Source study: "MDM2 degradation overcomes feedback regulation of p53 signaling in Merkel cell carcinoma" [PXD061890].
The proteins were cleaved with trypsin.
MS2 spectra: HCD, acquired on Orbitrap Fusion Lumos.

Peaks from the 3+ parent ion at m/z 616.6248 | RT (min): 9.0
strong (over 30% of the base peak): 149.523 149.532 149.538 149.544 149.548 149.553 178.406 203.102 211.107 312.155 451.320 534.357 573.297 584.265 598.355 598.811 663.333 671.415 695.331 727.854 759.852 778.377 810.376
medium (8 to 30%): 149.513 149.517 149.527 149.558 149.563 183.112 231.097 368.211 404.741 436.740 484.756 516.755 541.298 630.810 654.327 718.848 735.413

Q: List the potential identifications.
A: [+42.0106]-SVTEEDLC[+57.0215]HHM[+15.9949]K[+304.2071]
ID confidence: 99%

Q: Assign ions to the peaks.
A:
mz,ion
211.107,b2-H2O+
312.155,b3-H2O+
368.211,y3++
404.741,y4-CH4SO++
436.740,y4++
451.320,y1+
484.756,y5-CH4SO++
516.755,y5++
534.357,y2-CH4SO+
541.298,y6-CH4SO++
573.297,y6++
598.355,y2+
598.811,y7-CH4SO++
630.810,y7++
663.333,y8-CH4SO++
671.415,y3-CH4SO+
695.331,y8++
727.854,y9-CH4SO++
735.413,y3+
759.852,y9++
778.377,y10-CH4SO++
810.376,y10++

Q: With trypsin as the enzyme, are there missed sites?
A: No, none.

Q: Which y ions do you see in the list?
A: y1, y2, y3, y4, y5, y6, y7, y8, y9 and y10.

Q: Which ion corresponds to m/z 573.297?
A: You are looking at y6++ at m/z 573.297, which corresponds to the last 6 residues (LCHHMK), charge 2+.